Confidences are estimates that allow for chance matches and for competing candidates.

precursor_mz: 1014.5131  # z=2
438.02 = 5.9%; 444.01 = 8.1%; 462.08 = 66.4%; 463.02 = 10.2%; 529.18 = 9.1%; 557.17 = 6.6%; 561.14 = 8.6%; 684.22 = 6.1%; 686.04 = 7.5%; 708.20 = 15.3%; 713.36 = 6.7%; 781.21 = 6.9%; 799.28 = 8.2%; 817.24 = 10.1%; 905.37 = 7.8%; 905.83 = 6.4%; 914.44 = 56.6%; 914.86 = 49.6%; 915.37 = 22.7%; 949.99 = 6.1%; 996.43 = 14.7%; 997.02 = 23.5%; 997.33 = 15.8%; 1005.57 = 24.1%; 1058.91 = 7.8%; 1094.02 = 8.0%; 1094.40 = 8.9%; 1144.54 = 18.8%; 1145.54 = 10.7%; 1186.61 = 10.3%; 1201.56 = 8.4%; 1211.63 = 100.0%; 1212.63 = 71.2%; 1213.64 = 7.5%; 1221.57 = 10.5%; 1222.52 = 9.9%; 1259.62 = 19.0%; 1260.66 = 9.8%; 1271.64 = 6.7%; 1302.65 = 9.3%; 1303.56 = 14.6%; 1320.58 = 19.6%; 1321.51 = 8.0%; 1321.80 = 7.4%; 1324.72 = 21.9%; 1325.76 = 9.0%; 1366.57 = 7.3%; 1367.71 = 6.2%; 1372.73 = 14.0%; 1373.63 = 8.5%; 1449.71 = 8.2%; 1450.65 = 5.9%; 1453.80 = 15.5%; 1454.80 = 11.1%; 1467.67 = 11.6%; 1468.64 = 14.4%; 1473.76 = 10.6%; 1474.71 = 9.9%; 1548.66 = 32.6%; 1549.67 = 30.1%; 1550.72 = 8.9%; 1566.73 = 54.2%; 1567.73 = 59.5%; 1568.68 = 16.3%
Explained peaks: 462.08 -> y4, 561.14 -> y5 +V, 708.20 -> y6 +F, 1144.54 -> y10, 1259.62 -> y11 +D, 1372.73 -> y12 +I, 1473.76 -> y13 +T, 914.44 -> y16++ +PWA, 949.99 -> y17++ +A, 1221.57 -> b11, 1320.58 -> b12 +V, 1467.67 -> b13 +F, 1566.73 -> b14 +V, 905.37 -> y16-H2O++, 1302.65 -> b12-H2O, 1449.71 -> b13-H2O, 1548.66 -> b14-H2O, 1005.57 -> p-H2O++, 463.02 -> y4 isotope, 1145.54 -> y10 isotope, 1222.52 -> b11 isotope, 1260.66 -> y11 isotope, 1321.51 -> b12 isotope, 1373.63 -> y12 isotope, 1474.71 -> y13 isotope, 1549.67 -> b14-H2O isotope, 1567.73 -> b14 isotope
Possible identities:
#1 EAPWATIDHSLVFVPMSK (0.50)
#2 EAPWATLDHSLVFVPMSK (0.50)

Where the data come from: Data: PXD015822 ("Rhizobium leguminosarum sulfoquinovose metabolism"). The sample was taken from Rhizobium cf. leguminosarum. The sample: material: whole cell lysate; treatment: sulfoquinovose. The digesting enzyme was trypsin. MS instrument: LTQ Orbitrap Elite | fragmentation: CID. Fragments were measured at unit resolution, so match them within 0.5 m/z.